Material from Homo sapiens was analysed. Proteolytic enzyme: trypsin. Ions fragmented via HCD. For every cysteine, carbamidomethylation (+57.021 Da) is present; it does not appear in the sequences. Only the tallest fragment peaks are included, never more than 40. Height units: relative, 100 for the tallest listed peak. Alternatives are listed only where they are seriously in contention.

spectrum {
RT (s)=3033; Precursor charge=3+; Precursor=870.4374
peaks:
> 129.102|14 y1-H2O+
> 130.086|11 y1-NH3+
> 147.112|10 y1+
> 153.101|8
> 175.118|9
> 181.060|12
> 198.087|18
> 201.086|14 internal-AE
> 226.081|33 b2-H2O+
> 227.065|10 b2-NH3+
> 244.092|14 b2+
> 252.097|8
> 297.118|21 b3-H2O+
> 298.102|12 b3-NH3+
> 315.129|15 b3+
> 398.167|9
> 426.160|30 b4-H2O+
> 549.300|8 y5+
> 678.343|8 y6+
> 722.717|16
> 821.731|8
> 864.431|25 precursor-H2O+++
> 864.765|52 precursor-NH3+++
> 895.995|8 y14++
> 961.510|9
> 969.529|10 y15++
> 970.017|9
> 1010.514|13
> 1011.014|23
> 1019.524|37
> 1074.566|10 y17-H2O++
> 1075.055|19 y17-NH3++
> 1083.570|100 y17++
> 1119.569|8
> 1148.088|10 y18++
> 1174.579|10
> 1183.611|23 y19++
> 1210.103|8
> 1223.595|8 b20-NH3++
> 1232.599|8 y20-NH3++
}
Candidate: QDAEPMFWEIMRLRKEMSLAK
Certainty: 0.90
Modifications: none
Molecular formula: C115H185N31O32S3
Calculated monoisotopic mass: 2608.2964 Da
Protein's organism: Homo sapiens
Measured neutral mass: 2608.290 Da